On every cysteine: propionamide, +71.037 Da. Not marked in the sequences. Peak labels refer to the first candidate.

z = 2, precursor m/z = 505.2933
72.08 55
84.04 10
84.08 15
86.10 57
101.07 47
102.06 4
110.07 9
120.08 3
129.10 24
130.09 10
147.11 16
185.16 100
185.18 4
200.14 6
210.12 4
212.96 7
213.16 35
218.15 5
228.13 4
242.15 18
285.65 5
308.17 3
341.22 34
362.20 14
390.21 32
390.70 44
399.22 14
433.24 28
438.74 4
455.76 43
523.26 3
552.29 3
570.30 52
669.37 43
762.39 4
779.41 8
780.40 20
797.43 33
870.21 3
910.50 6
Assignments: 72.08 immonium V; 84.04 immonium Q-NH3; 84.08 immonium K-NH3; 86.10 immonium L/I; 101.07 immonium Q; 110.07 immonium H; 129.10 y1-H2O+; 130.09 y1-NH3+; 147.11 y1+; 185.16 a2+; 200.14 y2-H2O+; 213.16 b2+; 218.15 y2+; 228.13 internal QV; 242.15 internal LQ; 285.65 y6++; 341.22 b3+; 362.20 y4+; 390.21 y8-H2O++; 390.70 y8-NH3++; 399.22 y8++; 433.24 y5+; 455.76 y9++; 552.29 y6-H2O+; 570.30 y6+; 669.37 y7+; 779.41 y8-H2O+; 780.40 y8-NH3+; 797.43 y8+; 910.50 y9+
Candidates: {"VLQVHAGSAK": "99%"}
Chemical formula: C44H76N14O13; Theoretical neutral mass: 1008.5716 Da; Intensity explained: 95%; Bonds covered: 8 of 9; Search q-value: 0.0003; Species: Bos taurus; Cleavage: one end was not made by the enzyme; Order taken from the database: G7-S8

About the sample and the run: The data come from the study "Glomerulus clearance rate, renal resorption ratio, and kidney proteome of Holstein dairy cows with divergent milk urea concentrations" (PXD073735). The sample derives from Bos taurus. The sample: strain: German Holstein; material: kidney cortex and medulla; medium: total mixed ration, 15% crude protein. Protein cleavage by trypsin. Run on Q Exactive HF.